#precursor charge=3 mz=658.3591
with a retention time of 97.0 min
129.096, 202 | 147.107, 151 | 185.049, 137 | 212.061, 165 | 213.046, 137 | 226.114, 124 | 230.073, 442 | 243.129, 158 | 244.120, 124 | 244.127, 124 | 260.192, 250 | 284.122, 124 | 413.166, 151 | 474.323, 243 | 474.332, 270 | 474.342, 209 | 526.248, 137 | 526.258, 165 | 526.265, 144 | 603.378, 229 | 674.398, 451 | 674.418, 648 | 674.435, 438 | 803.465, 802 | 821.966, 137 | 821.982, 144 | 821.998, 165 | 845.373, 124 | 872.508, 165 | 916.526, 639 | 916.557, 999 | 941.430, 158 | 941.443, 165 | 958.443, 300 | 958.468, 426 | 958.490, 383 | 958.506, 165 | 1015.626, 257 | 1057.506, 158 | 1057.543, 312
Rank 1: DNTGDVDKLVLEAETILK - very high, 99%
Modifications: none; Chemical formula: C85H145N21O32; Theoretical neutral mass: 1972.0365 Da; Protein: ATP synthase subunit b', chloroplastic (ATPF2, A8J785); Organism: Chlamydomonas reinhardtii; Observed mass: 1972.055 Da; Order not shown by the fragments: D1-N2, G4-K8, T15-I16, L17-K18
Fragment annotation: 260.192: y2, 474.332: y4, 603.378: y5, 674.418: y6, 803.465: y7, 916.526: y8, 1015.626: y9, 821.966: y15^2, 872.508: y16^2, 845.373: b8, 958.443: b9, 1057.506: b10, 213.046: b2-17, 941.430: b9-17

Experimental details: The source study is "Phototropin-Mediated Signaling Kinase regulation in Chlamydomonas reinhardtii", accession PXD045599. The sample comes from Chlamydomonas reinhardtii. Protease used: trypsin. Which instrument? TripleTOF 5600.